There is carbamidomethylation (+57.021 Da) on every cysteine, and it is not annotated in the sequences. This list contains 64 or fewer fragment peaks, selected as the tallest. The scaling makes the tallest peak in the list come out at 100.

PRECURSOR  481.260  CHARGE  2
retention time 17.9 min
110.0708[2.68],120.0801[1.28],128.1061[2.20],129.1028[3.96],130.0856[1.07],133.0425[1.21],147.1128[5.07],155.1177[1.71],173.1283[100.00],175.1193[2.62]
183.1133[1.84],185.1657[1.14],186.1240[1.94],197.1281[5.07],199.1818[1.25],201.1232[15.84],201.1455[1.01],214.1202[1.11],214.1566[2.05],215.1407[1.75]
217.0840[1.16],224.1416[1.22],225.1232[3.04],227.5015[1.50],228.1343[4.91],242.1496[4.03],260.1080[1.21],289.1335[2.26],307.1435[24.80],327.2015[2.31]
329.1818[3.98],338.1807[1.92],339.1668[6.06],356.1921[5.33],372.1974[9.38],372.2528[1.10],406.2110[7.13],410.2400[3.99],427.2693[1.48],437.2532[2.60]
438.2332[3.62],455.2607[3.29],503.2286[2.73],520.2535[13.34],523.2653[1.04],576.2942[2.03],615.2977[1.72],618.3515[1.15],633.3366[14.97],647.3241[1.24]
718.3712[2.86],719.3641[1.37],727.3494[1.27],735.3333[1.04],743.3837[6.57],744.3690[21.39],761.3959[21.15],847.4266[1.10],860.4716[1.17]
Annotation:
ion	m/z
a2	173.1283
y2	307.1435
y6-NH3	744.3690
y6	761.3959
b2	201.1232
y5	633.3366
y4	520.2535
y3	406.2110
internal-QLN	356.1921
y1	147.1128
internal-VQ	228.1343
internal-QL	242.1496
b3	329.1818
y1-H2O	129.1028
internal-VQLN	455.2607
y4-NH3	503.2286
internal-LNV	327.2015
y2-H2O	289.1335
internal-QL-CO	214.1566
internal-NV-CO	186.1240
b2-H2O	183.1133
immonium C(cam)	133.0425
internal-VC	260.1080
y7	860.4716
internal-NV	214.1202
y1-NH3	130.0856
Best match: TVQLNVCK [0.99]
Mods: only the fixed ones | Theoretical neutral mass: 960.5063 Da | Share of listed intensity explained: 77% | Bond coverage: 7 of 7 | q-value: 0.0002 | From protein: D-beta-hydroxybutyrate dehydrogenase, mitochondrial (BDH1, Q02337) | Protein positions: 109-116 | Species: Bos taurus

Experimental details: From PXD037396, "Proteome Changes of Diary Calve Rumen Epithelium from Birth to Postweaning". The sample comes from Bos taurus. Sample details: strain: Holstein; material: rumen epithelium. Enzyme used for proteolysis: trypsin. Instrument: Q Exactive HF, HCD.